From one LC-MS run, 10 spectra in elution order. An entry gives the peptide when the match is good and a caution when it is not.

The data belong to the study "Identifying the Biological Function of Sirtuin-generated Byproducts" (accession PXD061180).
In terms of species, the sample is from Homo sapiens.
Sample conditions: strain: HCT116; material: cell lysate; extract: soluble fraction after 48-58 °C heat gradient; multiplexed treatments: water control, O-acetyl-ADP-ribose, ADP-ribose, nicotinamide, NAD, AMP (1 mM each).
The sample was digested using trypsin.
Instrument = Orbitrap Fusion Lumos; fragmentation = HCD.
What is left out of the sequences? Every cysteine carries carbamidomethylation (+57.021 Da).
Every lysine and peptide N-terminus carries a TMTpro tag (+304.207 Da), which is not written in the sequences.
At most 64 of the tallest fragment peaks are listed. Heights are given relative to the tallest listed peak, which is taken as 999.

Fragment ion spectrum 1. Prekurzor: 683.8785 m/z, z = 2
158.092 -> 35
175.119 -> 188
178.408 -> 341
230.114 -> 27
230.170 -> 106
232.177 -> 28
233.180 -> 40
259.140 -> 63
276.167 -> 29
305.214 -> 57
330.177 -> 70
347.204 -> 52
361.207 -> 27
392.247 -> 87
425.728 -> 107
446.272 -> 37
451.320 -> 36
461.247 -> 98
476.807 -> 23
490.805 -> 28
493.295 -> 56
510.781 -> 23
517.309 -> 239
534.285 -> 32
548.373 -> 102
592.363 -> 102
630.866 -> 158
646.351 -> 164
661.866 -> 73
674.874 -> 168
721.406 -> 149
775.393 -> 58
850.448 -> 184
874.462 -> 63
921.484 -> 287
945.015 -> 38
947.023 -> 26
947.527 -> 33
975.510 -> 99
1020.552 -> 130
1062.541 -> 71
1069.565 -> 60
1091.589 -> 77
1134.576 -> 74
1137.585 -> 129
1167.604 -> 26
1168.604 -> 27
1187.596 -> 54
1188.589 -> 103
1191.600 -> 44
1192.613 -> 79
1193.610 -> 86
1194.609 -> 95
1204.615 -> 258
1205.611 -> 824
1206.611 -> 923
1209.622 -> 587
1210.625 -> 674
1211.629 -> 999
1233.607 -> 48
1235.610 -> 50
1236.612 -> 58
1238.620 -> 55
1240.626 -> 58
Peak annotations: 158.09 = y1-NH3 | 175.12 = y1 | 259.14 = y2-NH3 | 276.17 = y2 | 305.21 = cleaved tag | 330.18 = y3-NH3 | 347.20 = y3 | 392.25 = b1 | 446.27 = y4 | 493.30 = b2 | 517.31 = y5 | 592.36 = b3 | 646.35 = y6 | 674.87 = precursor-H2O++ | 721.41 = b4 | 775.39 = y7 | 850.45 = b5 | 874.46 = y8 | 921.48 = b6 | 975.51 = y9 | 1020.55 = b7 | 1091.59 = b8
Candidates:
1. STVEEAVATR [99%]
Precursor error: -0.0 ppm
Cleavages seen: 9 of 9
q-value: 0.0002
Taxon: Homo sapiens

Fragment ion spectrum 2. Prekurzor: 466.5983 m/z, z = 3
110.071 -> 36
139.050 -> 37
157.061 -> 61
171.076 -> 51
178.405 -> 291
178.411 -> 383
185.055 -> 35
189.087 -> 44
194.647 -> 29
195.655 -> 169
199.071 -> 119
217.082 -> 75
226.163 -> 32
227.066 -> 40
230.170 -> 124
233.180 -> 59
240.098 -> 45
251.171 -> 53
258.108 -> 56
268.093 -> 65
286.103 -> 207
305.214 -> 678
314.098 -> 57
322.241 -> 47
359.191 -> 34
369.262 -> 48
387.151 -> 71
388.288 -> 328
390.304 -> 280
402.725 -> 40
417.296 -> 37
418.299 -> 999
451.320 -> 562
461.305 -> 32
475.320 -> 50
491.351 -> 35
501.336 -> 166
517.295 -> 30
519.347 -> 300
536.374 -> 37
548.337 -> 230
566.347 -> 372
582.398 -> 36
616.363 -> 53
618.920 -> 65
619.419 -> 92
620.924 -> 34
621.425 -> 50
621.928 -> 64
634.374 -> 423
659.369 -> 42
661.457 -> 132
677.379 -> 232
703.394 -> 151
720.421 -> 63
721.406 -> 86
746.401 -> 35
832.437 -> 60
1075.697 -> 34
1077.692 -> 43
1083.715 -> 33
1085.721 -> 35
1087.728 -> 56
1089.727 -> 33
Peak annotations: 171.08 = internal SE[Dehydrated]-CO | 189.09 = internal TD-CO | 199.07 = internal SE[Dehydrated] | 217.08 = internal TD | 226.16 = y1++ | 227.07 = internal E[Dehydrated]D | 305.21 = cleaved tag | 314.10 = internal DSE[Dehydrated] | 390.30 = a1 | 418.30 = b1 | 451.32 = y1 | 491.35 = a2 | 501.34 = b2-H2O | 519.35 = b2 | 548.34 = y2-H2O | 566.35 = y2 | 616.36 = b3-H2O | 634.37 = b3 | 659.37 = y3-H2O | 677.38 = y3 | 703.39 = b4-H2O | 721.41 = b4 | 746.40 = y4-H2O | 832.44 = b5
Candidates:
1. ITDSE[Dehydrated]DK [75%]
2. ITDSED[Dehydrated]K [10%]
Localization is not certain.
Taxon: Homo sapiens

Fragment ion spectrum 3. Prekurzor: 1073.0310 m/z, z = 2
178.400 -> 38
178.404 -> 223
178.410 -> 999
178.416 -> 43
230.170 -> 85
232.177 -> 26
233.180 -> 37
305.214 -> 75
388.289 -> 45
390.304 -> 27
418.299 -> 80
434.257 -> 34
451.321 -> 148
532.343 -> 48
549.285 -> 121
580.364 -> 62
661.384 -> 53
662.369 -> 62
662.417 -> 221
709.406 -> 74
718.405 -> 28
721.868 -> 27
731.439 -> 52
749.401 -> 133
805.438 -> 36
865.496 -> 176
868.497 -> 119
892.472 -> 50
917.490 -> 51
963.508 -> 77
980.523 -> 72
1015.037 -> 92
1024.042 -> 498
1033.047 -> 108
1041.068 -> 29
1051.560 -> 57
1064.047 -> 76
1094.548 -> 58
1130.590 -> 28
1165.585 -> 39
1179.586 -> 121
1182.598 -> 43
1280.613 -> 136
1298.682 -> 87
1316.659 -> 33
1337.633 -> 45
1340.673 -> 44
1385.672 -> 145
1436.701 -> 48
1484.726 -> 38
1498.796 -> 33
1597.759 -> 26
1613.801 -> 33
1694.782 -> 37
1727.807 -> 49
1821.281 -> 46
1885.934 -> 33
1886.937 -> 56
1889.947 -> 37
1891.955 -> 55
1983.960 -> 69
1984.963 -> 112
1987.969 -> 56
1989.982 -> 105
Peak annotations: 305.21 = cleaved tag | 434.26 = b1 | 451.32 = y1 | 549.29 = b2 | 662.37 = b3 | 662.42 = y3 | 731.44 = y4-H3PO4 | 749.40 = b4 | 868.50 = y5-H3PO4 | 917.49 = b6 | 1024.04 = precursor-H3PO4++ | 1130.59 = y7-H3PO4 | 1179.59 = b8 | 1298.68 = y9-H3PO4 | 1385.67 = b10-H3PO4 | 1498.80 = y11-H3PO4 | 1694.78 = y12-NH3
Candidates:
1. EDLSPAFDHS[Phospho]PNK [99%]
Precursor error: +1.8 ppm
Cleavages seen: 8 of 12
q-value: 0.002
Taxon: Homo sapiens

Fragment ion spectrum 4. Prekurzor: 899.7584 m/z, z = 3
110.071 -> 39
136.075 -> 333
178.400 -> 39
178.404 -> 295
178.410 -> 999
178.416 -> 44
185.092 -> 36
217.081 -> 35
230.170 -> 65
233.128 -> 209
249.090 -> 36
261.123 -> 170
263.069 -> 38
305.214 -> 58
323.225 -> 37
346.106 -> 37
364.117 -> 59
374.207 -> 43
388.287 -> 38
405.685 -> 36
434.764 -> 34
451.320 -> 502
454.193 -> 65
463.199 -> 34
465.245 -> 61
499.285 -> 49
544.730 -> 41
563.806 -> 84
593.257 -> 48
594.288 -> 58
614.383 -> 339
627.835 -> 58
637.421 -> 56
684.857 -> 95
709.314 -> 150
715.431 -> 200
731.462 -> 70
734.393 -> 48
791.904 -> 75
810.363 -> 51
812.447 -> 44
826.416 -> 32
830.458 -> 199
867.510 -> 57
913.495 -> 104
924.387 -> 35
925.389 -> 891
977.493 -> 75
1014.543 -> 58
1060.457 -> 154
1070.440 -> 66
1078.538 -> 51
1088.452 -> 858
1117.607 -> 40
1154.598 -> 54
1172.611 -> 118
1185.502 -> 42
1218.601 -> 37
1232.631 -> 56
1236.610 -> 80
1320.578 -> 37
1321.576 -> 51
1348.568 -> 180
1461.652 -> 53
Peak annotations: 136.08 = imm. Y | 217.08 = internal DT | 233.13 = internal YP-CO | 249.09 = internal TM[Oxidation] | 261.12 = internal YP | 263.07 = internal M[Oxidation]D | 305.21 = cleaved tag | 346.11 = internal TM[Oxidation]D-H2O | 364.12 = internal TM[Oxidation]D | 374.21 = internal PYL | 451.32 = y1 | 465.25 = b1 | 594.29 = b2 | 614.38 = y2 | 709.31 = b3 | 715.43 = y3 | 810.36 = b4 | 812.45 = y4-H2O | 830.46 = y4 | 913.50 = y5-CH4SO | 925.39 = b5 | 977.49 = y5 | 1014.54 = y6-CH4SO | 1060.46 = a6 | 1070.44 = b6-H2O | 1078.54 = y6 | 1088.45 = b6 | 1172.61 = y8-CH4SO | 1185.50 = b7 | 1218.60 = y8-H2O | 1236.61 = y8 | 1320.58 = a8 | 1321.58 = a8 13C | 1348.57 = b8 | 1461.65 = b9
Candidates:
1. CEDTDYPYLGTTM[Oxidation]DTYK [99%]
Precursor error: +1.9 ppm
Cleavages seen: 15 of 16
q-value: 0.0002
Taxon: Homo sapiens

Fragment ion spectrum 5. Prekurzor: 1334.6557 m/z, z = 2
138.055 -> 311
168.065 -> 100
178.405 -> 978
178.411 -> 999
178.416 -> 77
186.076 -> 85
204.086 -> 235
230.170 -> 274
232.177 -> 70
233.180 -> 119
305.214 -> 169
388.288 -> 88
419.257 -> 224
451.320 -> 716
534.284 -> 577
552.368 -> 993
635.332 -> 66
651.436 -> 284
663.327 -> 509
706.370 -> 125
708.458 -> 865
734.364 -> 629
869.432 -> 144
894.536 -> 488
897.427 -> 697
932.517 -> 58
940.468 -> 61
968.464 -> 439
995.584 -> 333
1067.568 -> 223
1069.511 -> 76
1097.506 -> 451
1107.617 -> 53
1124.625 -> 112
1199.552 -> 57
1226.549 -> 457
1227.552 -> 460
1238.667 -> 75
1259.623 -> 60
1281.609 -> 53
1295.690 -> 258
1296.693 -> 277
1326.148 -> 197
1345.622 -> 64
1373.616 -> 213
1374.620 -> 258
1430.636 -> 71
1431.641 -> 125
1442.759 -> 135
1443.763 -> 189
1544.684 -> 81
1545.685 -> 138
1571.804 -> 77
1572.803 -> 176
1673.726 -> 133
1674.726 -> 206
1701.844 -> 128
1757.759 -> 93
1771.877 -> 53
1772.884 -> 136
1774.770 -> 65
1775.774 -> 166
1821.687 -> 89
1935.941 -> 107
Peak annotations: 305.21 = cleaved tag | 419.26 = b1 | 451.32 = y1 | 534.28 = b2 | 552.37 = y2 | 635.33 = a3 | 651.44 = y3 | 663.33 = b3 | 706.37 = a4 | 708.46 = y4 | 734.36 = b4 | 869.43 = a5 | 894.54 = y5 | 897.43 = b5 | 940.47 = a6 | 968.46 = b6 | 995.58 = y6 | 1069.51 = a7 | 1097.51 = b7 | 1124.63 = y7 | 1226.55 = b8 | 1227.55 = b8 13C | 1238.67 = y8 | 1295.69 = y9 | 1296.69 = y9 13C | 1326.15 = precursor-NH3++ | 1345.62 = a9 | 1373.62 = b9 | 1374.62 = b9 13C | 1430.64 = b10 | 1442.76 = y10 | 1443.76 = y10 13C | 1544.68 = b11 | 1545.69 = b11 13C | 1571.80 = y11 | 1673.73 = b12 | 1674.73 = b12 13C | 1757.76 = b13-NH3 | 1771.88 = y13 | 1774.77 = b13
Candidates:
1. NDEAYAEEFGNETWGVTK [99%]
Precursor error: +0.7 ppm
Cleavages seen: 17 of 17
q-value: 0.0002
Taxon: Homo sapiens

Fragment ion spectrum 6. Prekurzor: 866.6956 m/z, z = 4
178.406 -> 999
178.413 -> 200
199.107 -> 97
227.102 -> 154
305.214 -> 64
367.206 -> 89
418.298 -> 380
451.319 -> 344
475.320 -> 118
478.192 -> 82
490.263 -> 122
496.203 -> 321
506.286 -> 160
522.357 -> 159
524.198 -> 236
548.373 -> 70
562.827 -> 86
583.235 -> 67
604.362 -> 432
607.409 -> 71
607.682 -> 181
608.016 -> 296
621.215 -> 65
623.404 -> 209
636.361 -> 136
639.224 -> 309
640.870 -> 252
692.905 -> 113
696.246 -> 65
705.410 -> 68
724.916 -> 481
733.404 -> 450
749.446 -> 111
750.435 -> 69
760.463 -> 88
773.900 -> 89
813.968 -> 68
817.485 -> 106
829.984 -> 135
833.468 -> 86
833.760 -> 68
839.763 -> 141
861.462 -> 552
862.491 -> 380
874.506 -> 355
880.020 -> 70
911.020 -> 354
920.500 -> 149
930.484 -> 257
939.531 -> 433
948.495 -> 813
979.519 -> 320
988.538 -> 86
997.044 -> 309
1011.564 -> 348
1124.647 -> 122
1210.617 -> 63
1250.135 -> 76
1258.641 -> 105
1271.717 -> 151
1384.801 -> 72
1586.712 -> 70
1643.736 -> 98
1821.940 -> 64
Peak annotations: 199.11 = internal PE-CO | 227.10 = internal PE | 305.21 = cleaved tag | 418.30 = b1 | 451.32 = y1 | 475.32 = b2 | 506.29 = y7++ | 522.36 = y2 | 524.20 = internal PED[Dehydrated]AE | 562.83 = y8++ | 604.36 = b3 | 607.68 = y14+++ | 608.02 = y14+++ 13C | 623.40 = y3 | 636.36 = y9++ | 639.22 = internal PED[Dehydrated]AED | 692.91 = y10++ | 705.41 = a4 | 733.40 = b4 | 749.45 = y11++ | 760.46 = y4 | 813.97 = y12++ | 817.49 = y5 | 833.47 = a5 | 861.46 = b5 | 862.49 = y13++ | 874.51 = y6 | 911.02 = y14++ | 920.50 = a6 | 930.48 = b6-H2O | 939.53 = y15++ | 948.50 = b6 | 988.54 = y16-NH3++ | 997.04 = y16++ | 1011.56 = y7 | 1124.65 = y8 | 1250.14 = y21-NH3++ | 1258.64 = y21++ | 1271.72 = y9 | 1384.80 = y10 | 1586.71 = b12 | 1643.74 = b13
Candidates:
1. IGEEQSPED[Dehydrated]AEDGPPELLFIHGGHTAK [40%]
2. IGEEQSPEDAE[Dehydrated]DGPPELLFIHGGHTAK [20%]
3. IGEEQSPE[Dehydrated]DAEDGPPELLFIHGGHTAK [20%]
Localization is not certain.
Taxon: Homo sapiens

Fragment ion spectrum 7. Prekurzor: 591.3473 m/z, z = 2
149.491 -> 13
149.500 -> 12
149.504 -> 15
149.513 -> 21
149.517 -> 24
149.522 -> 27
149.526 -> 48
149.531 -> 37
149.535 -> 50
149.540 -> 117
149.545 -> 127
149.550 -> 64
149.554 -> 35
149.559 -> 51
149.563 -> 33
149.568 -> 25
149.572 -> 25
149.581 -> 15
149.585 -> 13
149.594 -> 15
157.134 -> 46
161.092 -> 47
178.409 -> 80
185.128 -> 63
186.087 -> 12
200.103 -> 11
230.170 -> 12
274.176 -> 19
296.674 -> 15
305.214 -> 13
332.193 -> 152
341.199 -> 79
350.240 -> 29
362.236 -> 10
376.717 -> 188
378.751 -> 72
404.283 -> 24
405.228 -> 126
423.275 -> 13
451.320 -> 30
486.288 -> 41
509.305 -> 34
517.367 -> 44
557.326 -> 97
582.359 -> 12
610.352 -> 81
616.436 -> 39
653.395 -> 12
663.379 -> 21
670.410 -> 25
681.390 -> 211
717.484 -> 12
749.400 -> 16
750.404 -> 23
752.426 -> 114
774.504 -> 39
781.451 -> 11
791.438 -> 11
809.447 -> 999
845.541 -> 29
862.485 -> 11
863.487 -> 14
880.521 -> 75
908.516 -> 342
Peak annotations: 157.13 = internal LA-CO | 161.09 = y2 | 185.13 = internal LA | 200.10 = internal AAG | 274.18 = y3 | 305.21 = cleaved tag | 362.24 = b1 | 509.31 = b2 | 582.36 = a3 | 610.35 = b3 | 653.40 = a4 | 663.38 = b4-H2O | 681.39 = b4 | 752.43 = b5 | 781.45 = a6 | 791.44 = b6-H2O | 809.45 = b6 | 880.52 = a7 | 908.52 = b7
Candidates:
1. GFTAAGVLAA [99%]
Precursor error: +2.0 ppm
Cleavages seen: 8 of 9
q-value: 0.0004
Taxon: Homo sapiens

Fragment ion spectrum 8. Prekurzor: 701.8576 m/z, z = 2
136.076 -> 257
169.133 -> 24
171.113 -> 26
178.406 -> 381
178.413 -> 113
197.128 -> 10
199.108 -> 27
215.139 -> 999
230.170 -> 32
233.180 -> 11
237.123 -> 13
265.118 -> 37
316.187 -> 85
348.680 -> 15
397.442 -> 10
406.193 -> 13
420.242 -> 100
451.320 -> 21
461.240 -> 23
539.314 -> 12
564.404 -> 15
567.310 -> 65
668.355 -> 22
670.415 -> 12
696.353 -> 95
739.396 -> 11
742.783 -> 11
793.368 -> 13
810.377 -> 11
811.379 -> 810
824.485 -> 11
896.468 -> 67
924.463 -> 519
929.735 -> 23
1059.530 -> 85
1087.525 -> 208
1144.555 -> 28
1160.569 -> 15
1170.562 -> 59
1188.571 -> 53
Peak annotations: 136.08 = imm. Y | 171.11 = internal TP-CO | 197.13 = y2-H2O | 199.11 = internal TP | 215.14 = y2 | 237.12 = internal YT-CO | 265.12 = internal YT | 316.19 = y3 | 420.24 = b1 | 461.24 = y4-H2O | 539.31 = a2 | 567.31 = b2 | 668.36 = a3 | 696.35 = b3 | 793.37 = b4-H2O | 811.38 = b4 | 896.47 = a5 | 924.46 = b5 | 1059.53 = a6 | 1087.53 = b6 | 1170.56 = b7-H2O | 1188.57 = b7
Candidates:
1. DFEDLYTPV [99%]
Precursor error: +1.3 ppm
Cleavages seen: 7 of 8
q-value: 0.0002
Taxon: Homo sapiens

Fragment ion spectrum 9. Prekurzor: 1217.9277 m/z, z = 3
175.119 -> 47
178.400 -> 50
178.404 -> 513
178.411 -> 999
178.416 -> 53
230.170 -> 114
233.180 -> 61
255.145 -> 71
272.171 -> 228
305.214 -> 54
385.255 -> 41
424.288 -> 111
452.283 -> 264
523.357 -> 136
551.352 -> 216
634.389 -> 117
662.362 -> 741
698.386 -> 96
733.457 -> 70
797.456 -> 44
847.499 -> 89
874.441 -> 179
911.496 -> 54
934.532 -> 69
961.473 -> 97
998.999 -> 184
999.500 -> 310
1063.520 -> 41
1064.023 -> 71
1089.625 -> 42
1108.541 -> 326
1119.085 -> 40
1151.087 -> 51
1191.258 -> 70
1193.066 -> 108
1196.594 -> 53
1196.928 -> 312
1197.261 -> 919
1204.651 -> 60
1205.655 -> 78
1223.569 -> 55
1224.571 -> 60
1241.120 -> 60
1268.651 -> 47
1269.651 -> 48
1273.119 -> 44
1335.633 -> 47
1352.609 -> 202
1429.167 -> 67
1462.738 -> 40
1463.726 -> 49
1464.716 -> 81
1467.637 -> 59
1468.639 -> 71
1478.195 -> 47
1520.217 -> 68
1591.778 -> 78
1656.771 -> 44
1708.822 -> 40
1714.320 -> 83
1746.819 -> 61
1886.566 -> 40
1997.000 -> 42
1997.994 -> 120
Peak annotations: 175.12 = y1 | 255.15 = y2-NH3 | 272.17 = y2 | 305.21 = cleaved tag | 385.26 = y3 | 424.29 = a1 | 452.28 = b1 | 523.36 = a2 | 551.35 = b2 | 634.39 = b3-CH4SO | 662.36 = y6 | 698.39 = b3 | 733.46 = b4-CH4SO | 797.46 = b4 | 847.50 = b5-CH4SO | 874.44 = y8 | 911.50 = b5 | 961.47 = y9 | 999.00 = y15++ | 999.50 = y15++ 13C | 1063.52 = y16++ | 1064.02 = y16++ 13C | 1089.63 = b7-CH4SO | 1108.54 = y10 | 1196.59 = precursor-CH4SO+++ | 1204.65 = b8-CH4SO | 1205.66 = b8-CH4SO 13C | 1223.57 = y11 | 1224.57 = y11 13C | 1268.65 = b8 | 1269.65 = b8 13C | 1352.61 = y12 | 1462.74 = b10-CH4SO | 1467.64 = y13 | 1468.64 = y13 13C | 1591.78 = b11-CH4SO | 1997.00 = y15
Candidates:
1. FVM[Oxidation]VNLEDEEEPKDEDFSPDGGYIPR [99%]
Precursor error: +0.8 ppm
Cleavages seen: 18 of 25
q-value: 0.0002
Taxon: Homo sapiens

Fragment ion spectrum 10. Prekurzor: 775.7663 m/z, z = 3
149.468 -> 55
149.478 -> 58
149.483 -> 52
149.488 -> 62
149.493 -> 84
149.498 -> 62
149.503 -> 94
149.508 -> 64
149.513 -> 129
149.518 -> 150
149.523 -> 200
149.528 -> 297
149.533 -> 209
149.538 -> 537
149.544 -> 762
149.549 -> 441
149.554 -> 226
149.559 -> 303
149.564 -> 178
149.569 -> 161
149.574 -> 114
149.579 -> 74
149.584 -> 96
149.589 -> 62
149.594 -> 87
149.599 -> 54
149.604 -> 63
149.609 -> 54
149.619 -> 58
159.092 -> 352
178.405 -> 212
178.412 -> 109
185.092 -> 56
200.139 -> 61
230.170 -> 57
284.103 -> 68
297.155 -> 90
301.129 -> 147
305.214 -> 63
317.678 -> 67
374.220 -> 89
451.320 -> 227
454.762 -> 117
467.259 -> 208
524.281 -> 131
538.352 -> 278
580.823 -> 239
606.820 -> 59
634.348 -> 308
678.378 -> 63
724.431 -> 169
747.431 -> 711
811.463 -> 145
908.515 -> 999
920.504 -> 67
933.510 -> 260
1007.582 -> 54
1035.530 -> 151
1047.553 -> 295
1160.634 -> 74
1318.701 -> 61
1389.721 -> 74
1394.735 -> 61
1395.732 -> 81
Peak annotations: 159.09 = imm. W | 305.21 = cleaved tag | 451.32 = y1 | 454.76 = y5++ | 538.35 = y2 | 634.35 = b3 | 724.43 = y3 | 747.43 = b4 | 811.46 = y4 | 908.52 = y5 | 933.51 = b5 | 1007.58 = y6 | 1047.55 = b6 | 1160.63 = b7 | 1318.70 = b9
Candidates:
1. SNQLWNISAVPSWSK [99%]
Precursor error: -0.1 ppm
Cleavages seen: 11 of 14
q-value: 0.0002
Taxon: Homo sapiens